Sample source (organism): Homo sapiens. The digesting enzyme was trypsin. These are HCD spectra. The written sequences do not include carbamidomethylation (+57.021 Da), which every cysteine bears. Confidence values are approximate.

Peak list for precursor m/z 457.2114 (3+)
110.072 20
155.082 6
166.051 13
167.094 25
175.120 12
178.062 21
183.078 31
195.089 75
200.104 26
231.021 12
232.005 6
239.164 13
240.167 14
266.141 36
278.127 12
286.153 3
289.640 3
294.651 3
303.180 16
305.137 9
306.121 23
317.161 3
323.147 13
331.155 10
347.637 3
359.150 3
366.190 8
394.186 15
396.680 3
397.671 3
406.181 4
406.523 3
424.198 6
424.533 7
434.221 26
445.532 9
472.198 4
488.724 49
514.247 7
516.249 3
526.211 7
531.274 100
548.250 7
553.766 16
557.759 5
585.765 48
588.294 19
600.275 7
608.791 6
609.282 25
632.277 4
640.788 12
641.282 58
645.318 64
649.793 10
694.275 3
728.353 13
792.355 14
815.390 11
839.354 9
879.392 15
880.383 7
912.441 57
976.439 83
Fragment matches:
110.072  H immonium
155.082  internal GP
167.094  internal GH-CO
175.120  y1
183.078  b2-NH3
195.089  internal GH
200.104  b2
266.141  y4 2+
286.153  y2-NH3
289.640  b6 2+
294.651  y5 2+
303.180  y2
323.147  internal QGH
366.190  a4
394.186  b4
396.680  y7 2+
434.221  y3
488.724  y9 2+
514.247  y4-NH3
531.274  y4
548.250  y10-H2O 2+
553.766  y11-CH4SO 2+
585.765  y11 2+
588.294  y5
640.788  y12-H2O 2+
641.282  y12-NH3 2+
645.318  y6
649.793  y12 2+
728.353  y7-CH4SO
792.355  y7
815.390  y8-CH4SO
839.354  b9
879.392  y8
912.441  y9-CH4SO
976.439  y9
Interpretation: AQGHPSM(ox)GGPMQR
P(correct): 99%
Molecular formula: C54H88N20O18S2
Monoisotopic mass: 1368.6027 Da
Source protein: Single-stranded DNA-binding protein 4 (SSBP4, Q9BWG4)
Residues: 187-199
Taxon: Homo sapiens
Neutral mass: 1368.612 Da
Order not fixed by the main ion series: G3-H4